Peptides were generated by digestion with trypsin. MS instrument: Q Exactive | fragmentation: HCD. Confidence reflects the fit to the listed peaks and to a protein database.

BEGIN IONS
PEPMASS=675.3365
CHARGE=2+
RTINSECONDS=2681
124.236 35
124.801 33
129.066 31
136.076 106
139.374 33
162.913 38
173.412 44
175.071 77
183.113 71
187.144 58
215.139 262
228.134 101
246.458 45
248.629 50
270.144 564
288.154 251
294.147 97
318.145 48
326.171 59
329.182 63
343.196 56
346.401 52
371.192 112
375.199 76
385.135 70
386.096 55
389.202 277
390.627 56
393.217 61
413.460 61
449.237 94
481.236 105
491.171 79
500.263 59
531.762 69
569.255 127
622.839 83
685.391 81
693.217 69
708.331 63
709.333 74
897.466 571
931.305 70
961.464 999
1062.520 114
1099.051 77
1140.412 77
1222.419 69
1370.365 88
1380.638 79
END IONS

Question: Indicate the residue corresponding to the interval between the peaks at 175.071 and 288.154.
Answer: The gap equals 113.083 and corresponds to leucine or isoleucine (L/I), which has a residue mass of 113.084.

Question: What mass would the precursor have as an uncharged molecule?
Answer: Evaluating 2 × (m/z − 1.00728) gives 1348.658 Da.

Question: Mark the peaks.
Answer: y2 (294.147); y3 (393.217); y7 2+ (375.199); y9 (961.464); y9 2+ (481.236); y10 (1062.520); y10 2+ (531.762); b2 (175.071); b3 (288.154); b4 (389.202); y7-CH4SO (685.391); y7-CH4SO 2+ (343.196); y9-CH4SO (897.466); y9-CH4SO 2+ (449.237); b3-H2O (270.144); b4-H2O (371.192); internal LT-CO (187.144); internal LT (215.139); internal PDGD (385.135); internal PDGDAL (569.255)

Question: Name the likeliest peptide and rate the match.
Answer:
- SSLTPDGDALVM(ox)K - 0.99